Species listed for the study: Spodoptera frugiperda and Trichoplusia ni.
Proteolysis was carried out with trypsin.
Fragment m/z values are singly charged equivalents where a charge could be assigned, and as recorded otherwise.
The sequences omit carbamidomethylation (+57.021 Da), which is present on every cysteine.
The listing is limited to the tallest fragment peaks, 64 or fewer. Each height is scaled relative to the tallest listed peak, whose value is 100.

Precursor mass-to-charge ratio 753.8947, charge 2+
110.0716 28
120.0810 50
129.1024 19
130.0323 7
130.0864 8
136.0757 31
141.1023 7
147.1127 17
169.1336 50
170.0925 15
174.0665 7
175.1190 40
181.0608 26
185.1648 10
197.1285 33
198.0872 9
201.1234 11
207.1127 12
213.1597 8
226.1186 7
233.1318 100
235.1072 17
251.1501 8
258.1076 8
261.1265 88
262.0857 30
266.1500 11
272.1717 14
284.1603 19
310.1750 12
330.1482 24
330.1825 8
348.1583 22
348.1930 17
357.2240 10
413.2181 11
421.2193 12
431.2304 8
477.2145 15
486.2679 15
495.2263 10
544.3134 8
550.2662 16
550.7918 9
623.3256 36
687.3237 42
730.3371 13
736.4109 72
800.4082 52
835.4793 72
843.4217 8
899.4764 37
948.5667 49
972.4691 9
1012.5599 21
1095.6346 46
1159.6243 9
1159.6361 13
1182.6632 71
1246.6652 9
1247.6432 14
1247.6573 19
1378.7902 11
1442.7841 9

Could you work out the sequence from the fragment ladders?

The precursor is at m/z 753.8947, its charge is 2+, and its neutral mass is 1505.775 Da.

The y series goes from the C-terminus, and its starting value is water plus a proton (19.018):
y1 175.1190: +156.1012 = R
y3 421.2193: +246.1003 = a gap that may be M(+15.99) + V (this step gives no order)
y4 550.2662: +129.0469 = E
y5 687.3237: +137.0575 = H
y6 800.4082: +113.0845 = L/I
y7 899.4764: +99.0682 = V
y8 1012.5599: +113.0835 = L/I
y9 1159.6243: +147.0644 = F
y10 1246.6652: +87.0409 = S
From the last y ion up to MH+: 260.12 = a gap that may be L/I + M(+15.99), or P + Y (this step gives no order)

From a start of one proton (1.007), the b ions read from the N-terminal end:
b2 261.1265: +260.1192 = a gap that may be L/I + M(+15.99), or P + Y (this step gives no order)
b3 348.1583: +87.0318 = S
b4 495.2263: +147.0680 = F

Reading, N- to C-terminus: [260.1192 Da]SFLVLHE[246.1003 Da]R (unresolved stretches are given as masses). L stands for leucine or isoleucine, which have the same mass.

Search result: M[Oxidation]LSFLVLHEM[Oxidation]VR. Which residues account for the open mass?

M[Oxidation]L weighs 260.119, for the gap of 260.1192.
M[Oxidation]V weighs 246.104, for the gap of 246.1003.
Total: 1505.773 Da calculated, 1505.775 Da from the precursor.

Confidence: 0.99
Peak assignments: Imm-H = 110.07 | Imm-F = 120.08 | y1 = 175.12 | b2-64 = 197.13 | a2 = 233.13 | b2 = 261.13 | b3-64 = 284.16 | b3-18 = 330.15 | LSF-18 internal = 330.18 | b3 = 348.16 | LSF internal = 348.19 | y3-64 = 357.22 | y3 = 421.22 | b4-64 = 431.23 | b4-18 = 477.21 | y4-64 = 486.27 | b4 = 495.23 | b5-64 = 544.31 | y4 = 550.27 | y5-64 = 623.33 | y5 = 687.32 | y6-64 = 736.41 | y6 = 800.41 | y7-64 = 835.48 | y7 = 899.48 | y8-64 = 948.57 | y8 = 1012.56 | y9-64 = 1095.63 | y9 = 1159.62 | y10-64 = 1182.66 | y10 = 1246.67